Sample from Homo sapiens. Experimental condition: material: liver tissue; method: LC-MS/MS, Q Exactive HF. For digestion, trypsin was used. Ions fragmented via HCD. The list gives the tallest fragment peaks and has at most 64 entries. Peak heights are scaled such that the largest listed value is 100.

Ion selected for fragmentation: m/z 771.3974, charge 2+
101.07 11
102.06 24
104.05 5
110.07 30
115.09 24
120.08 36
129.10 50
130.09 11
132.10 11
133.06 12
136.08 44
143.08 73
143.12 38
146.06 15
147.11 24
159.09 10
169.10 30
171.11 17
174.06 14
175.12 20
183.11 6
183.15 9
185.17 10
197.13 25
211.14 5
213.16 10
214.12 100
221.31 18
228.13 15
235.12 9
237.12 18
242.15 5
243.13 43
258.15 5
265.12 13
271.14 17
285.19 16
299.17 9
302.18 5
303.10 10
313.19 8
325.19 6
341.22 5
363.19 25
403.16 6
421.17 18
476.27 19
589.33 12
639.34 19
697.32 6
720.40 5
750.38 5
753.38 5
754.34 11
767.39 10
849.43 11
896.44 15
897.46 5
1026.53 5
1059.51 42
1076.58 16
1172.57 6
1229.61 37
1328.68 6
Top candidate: AAAVGIYEQYLSEK
Estimated probability: 99%
Other candidates: none in contention
PTMs: none | Calculated mass: 1540.7773 Da | Share of listed intensity explained: 60% | Backbone bonds with an ion: 11 of 13 | Organism: Homo sapiens
Annotated peaks:
214.12: b3
143.08: b2
129.10: y1-H2O
136.08: Imm-Y
1059.51: y8
143.12: int(AV-CO)
1229.61: y10
363.19: y3
147.11: y1
115.09: a2
102.06: Imm-E
476.27: y4
639.34: y5
421.17: int(YEQ)
171.11: int(AV)
285.19: a4
228.13: int(AVG)
896.44: y7
101.07: Imm-Q
130.09: y1-NH3
767.39: y6
299.17: int(AAVG)
313.19: b4
1328.68: y11
403.16: int(YEQ-H2O)
1172.57: y9
258.15: y2-H2O
341.22: int(AVGI)
750.38: y6-NH3
242.15: int(AAV)